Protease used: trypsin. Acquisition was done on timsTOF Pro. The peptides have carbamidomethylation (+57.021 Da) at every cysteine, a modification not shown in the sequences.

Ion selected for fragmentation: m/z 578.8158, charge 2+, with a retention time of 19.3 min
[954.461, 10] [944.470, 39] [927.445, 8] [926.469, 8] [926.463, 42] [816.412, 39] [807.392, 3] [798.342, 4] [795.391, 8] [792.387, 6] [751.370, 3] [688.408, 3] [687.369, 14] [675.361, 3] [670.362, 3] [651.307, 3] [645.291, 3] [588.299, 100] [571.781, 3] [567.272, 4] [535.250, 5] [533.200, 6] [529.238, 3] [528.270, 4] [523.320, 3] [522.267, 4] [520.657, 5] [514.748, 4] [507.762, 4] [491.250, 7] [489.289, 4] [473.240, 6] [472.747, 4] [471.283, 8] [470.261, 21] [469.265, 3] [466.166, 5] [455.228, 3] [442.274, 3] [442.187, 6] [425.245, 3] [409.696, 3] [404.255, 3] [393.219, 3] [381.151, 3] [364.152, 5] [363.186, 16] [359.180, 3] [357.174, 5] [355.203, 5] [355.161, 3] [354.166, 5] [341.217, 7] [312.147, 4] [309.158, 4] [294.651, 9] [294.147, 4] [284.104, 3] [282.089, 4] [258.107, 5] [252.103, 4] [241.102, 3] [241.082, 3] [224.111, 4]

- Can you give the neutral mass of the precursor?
  1155.617 Da, found by subtracting 1.00728 from the m/z and multiplying the difference by 2.

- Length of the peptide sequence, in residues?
  10 residues long.

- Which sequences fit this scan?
  LVQEVPQSEK, probability 99%

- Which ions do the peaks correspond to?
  [(258.11, "int QE"), (294.65, "y5++"), (341.22, "b3"), (357.17, "int VQE"), (363.19, "y3"), (470.26, "b4"), (472.75, "y8++"), (473.24, "y4-H2O"), (491.25, "y4"), (522.27, "y9++"), (588.30, "y5"), (687.37, "y6"), (816.41, "y7"), (926.46, "y8-H2O"), (927.45, "y8-NH3"), (944.47, "y8")]

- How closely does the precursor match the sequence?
  The theoretical value, m/z 578.8141, yields a relative error of +3.0 ppm.

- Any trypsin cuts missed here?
  None were missed.

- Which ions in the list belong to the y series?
  y3, y4, y5, y6, y7, y8 and y9.

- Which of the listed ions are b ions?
  b3 and b4.